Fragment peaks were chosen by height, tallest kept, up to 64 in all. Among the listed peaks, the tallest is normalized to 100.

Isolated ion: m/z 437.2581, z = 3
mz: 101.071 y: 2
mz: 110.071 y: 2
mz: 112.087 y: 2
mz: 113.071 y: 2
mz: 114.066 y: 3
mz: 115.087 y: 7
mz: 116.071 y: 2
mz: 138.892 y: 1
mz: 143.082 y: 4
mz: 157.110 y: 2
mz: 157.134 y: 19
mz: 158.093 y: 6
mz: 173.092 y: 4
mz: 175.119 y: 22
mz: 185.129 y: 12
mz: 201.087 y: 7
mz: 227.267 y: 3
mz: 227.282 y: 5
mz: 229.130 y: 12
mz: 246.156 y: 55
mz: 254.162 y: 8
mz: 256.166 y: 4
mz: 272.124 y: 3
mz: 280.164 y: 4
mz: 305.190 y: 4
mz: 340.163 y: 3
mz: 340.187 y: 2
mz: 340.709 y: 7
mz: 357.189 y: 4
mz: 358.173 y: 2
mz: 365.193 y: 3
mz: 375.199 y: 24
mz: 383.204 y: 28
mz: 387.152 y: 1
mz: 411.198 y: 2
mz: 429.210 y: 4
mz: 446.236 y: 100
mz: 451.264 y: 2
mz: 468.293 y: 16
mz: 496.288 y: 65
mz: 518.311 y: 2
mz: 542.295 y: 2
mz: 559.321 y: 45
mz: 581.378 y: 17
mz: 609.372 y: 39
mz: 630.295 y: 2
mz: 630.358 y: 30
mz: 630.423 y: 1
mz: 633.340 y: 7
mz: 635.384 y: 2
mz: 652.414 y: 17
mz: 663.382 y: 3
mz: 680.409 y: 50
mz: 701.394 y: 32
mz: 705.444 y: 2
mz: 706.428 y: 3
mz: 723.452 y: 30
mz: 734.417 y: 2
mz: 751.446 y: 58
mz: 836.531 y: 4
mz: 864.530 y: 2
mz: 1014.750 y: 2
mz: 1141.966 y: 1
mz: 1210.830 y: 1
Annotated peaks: 446.24 [y4+]; 496.29 [b4+]; 751.45 [b7+]; 246.16 [y2+]; 680.41 [b6+]; 559.32 [y5+]; 609.37 [b5+]; 701.39 [y7+]; 630.36 [y6+]; 723.45 [a7+]; 383.20 [b3+]; 375.20 [y3+]; 175.12 [y1+]; 157.13 [int. IA-CO]; 581.38 [a5+]; 652.41 [a6+]; 468.29 [b9++]; 229.13 [y2-NH3+]; 185.13 [int. IA]; 254.16 [b2+]; 201.09 [int. AE]; 115.09 [int. AA-CO]; 340.71 [b6++]; 158.09 [y1-NH3+]; 429.21 [y4-NH3+]; 357.19 [y3-H2O+]; 143.08 [int. AA]; 305.19 [b5++]; 836.53 [a8+]; 256.17 [int. IAA]; 173.09 [int. AE-CO]; 280.16 [y5++]; 272.12 [int. AEA]; 365.19 [b3-H2O+]; 663.38 [b6-NH3+]; 734.42 [b7-NH3+]; 157.11 [y1-H2O+]; 864.53 [b8+]; 542.30 [y5-NH3+]; 358.17 [y3-NH3+]; 112.09 [imm(R-NH3)]; 340.19 [int. PEI]
Peptide candidates:
* RPEIIAAIAEAR	99%
Chemical formula: C57H100N18O17 | Theoretical neutral mass: 1308.7514 Da | Error: +0.8 ppm | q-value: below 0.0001 | Stretches of unproven order: R1-P2

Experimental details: Digestion of the proteins employed trypsin. MS2 fragmentation method: HCD.